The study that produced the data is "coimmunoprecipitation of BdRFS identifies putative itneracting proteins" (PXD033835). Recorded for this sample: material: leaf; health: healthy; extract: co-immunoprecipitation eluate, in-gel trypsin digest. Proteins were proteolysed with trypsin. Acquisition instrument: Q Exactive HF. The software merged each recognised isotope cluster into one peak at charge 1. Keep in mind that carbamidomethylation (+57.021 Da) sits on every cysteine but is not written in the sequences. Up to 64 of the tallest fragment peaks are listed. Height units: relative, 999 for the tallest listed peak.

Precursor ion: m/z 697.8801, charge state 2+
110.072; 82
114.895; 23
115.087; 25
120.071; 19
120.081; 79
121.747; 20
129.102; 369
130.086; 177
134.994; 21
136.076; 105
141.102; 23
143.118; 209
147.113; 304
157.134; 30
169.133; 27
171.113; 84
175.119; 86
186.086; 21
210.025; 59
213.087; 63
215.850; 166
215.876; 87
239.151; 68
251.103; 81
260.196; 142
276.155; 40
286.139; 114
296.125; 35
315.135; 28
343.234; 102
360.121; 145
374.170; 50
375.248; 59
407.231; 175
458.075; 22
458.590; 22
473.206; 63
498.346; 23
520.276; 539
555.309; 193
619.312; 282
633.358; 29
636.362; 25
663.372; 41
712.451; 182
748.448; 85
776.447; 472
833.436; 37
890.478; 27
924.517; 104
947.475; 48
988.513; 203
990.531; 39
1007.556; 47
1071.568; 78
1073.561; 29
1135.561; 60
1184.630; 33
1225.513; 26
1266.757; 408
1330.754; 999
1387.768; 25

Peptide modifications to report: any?
Yes, the peptide carries oxidation on M4 and oxidation on M9.

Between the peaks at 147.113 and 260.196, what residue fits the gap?
Taking the difference yields 113.083, in agreement with leucine or isoleucine (L/I), residue mass 113.084.

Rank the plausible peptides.
VRFM(ox)IIPDM(ox)LK, probability 99%

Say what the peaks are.
mz,ion
147.113,y1
260.196,y2
407.231,y3
619.312,y5
776.447,b6
1135.561,b9
129.102,y1-H2O
130.086,y1-NH3
343.234,y3-CH4SO
555.309,y5-CH4SO
239.151,b2-NH3
712.451,b6-CH4SO
1071.568,b9-CH4SO
375.248,a3
748.448,a6
360.121,int(PDM(ox))
473.206,int(IPDM(ox))
120.081,immonium F

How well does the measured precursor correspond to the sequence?
The theoretical value, m/z 697.8804, yields a relative error of -0.4 ppm.